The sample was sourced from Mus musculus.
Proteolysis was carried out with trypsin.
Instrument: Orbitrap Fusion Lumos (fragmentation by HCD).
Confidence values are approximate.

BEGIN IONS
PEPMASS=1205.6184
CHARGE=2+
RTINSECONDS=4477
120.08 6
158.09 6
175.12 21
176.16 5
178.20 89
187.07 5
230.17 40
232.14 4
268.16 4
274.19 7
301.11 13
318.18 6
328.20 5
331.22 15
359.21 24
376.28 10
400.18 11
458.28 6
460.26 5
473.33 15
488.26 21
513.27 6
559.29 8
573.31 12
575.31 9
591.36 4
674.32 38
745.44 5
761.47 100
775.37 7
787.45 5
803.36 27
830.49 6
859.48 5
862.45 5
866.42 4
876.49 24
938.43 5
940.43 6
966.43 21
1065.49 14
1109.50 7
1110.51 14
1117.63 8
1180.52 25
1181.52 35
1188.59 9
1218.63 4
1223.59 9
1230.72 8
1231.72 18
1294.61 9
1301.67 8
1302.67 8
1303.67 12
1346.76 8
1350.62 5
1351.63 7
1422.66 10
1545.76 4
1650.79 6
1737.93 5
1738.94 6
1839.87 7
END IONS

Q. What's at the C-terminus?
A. That is arginine (R).

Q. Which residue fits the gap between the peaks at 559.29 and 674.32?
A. The gap comes to 115.03. The residue that fits is aspartate (D), residue mass 115.03.

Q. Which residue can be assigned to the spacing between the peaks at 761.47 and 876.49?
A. For a gap of 115.02, the match is asparagine (N) with deamidation, with residue mass 115.03.

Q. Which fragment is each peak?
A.
y1 +R: 175.12
y2 +G: 232.14
y5 +FVL: 591.36
y7 +GI: 761.47
y8 +N[Deamidated]: 876.49
y11 +GAL: 1117.63
y12 +I: 1230.72
b1 +[TMT6plex]-E: 359.21
b2 +E: 488.26
b3 +A: 559.29
b4 +D: 674.32
b5 +E: 803.36
b6 +Y: 966.43
b7 +V: 1065.49
b8 +D: 1180.52
b10 +IG: 1350.62
y1-NH3: 158.09
y3-NH3: 328.20
a1: 331.22
a2: 460.26
a5: 775.37
a6: 938.43
int. AD: 187.07
int. GIF: 318.18
Imm-F: 120.08
cleaved tag: 230.17
b8 M+1: 1181.52
b10 M+1: 1351.63

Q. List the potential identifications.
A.
- [TMT6plex]-EEADEYVDIGALN[Deamidated]GIFVLGR | 99%

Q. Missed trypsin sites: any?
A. No site was missed.

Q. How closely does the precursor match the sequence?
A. The calculated m/z equals 1205.6206; accordingly, the error equals -1.8 ppm.

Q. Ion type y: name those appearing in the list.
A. y1, y2, y5, y7, y8, y11 and y12.

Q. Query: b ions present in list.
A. b1, b2, b3, b4, b5, b6, b7, b8 and b10.